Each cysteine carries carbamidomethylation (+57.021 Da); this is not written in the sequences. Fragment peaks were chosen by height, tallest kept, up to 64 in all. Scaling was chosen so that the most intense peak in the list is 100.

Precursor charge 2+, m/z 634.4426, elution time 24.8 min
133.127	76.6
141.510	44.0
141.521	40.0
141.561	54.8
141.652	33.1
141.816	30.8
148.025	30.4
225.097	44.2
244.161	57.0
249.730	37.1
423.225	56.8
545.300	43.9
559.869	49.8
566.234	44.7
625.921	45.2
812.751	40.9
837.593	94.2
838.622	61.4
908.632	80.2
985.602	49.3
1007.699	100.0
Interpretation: K[Label:2H(4)]QVAPEK[Label:2H(4)]PVK[Label:2H(4)]K[Label:2H(4)] (confidence 0.80)
Measured neutral mass: 1266.871 Da
Ions assigned: {"133.13": "y1-H2O", "244.16": "b2-NH3", "559.87": "y10-NH3²⁺", "625.92": "precursor-NH3²⁺", "837.59": "y7", "908.63": "y8", "1007.70": "y9"}

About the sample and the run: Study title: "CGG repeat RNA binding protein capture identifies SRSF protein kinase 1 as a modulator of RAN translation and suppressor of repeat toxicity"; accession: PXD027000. The sample was taken from Homo sapiens. Conditions of this sample: strain: HEK293T; material: cells; extract: FLAG pull-down of PP7-tagged RNA. Peptides were generated by digestion with trypsin. For these measurements the instrument was Orbitrap Fusion and fragmentation was done by HCD.